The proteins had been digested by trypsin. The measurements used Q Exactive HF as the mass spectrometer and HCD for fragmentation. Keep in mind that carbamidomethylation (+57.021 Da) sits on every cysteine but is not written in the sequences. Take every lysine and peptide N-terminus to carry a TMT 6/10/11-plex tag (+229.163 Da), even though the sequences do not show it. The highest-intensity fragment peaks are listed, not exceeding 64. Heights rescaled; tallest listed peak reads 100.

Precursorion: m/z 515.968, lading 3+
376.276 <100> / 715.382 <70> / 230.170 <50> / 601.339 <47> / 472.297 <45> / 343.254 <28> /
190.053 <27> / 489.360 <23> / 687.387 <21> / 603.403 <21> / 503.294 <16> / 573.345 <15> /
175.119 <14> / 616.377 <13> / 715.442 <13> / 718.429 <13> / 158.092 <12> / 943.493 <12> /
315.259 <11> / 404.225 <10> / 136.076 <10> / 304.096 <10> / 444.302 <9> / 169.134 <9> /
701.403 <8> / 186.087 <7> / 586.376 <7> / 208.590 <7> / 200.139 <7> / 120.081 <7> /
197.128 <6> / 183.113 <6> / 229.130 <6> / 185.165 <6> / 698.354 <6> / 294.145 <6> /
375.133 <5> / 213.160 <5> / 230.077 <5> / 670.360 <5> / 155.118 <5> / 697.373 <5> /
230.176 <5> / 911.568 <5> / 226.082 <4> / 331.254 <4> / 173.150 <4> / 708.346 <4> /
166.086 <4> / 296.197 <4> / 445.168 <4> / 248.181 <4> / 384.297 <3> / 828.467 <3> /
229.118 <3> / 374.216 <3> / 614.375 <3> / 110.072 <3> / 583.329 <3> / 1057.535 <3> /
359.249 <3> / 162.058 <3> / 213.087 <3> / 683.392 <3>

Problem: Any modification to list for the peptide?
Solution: Negative.

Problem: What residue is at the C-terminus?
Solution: That is lysine (K).

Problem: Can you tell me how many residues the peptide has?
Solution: Its length is 9 residues.

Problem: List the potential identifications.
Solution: LEENIDNIK
Match confidence: 0.99

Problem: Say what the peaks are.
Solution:
y1 376.28
y2 489.36
y3 603.40
y4 718.43
b1 343.25
b2 472.30
b3 601.34
b4 715.38
b5 828.47
b6 943.49
b7 1057.54
y1-17 359.25
y3-17 586.38
y4-17 701.40
b3-18 583.33
b4-18 697.37
b4-17 698.35
a1 315.26
a2 444.30
a3 573.35
a4 687.39
internal ID 229.12
internal DN 230.08
tag ion 230.17

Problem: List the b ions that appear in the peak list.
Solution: b1, b2, b3, b4, b5, b6 and b7.

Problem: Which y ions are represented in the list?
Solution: y1, y2, y3 and y4.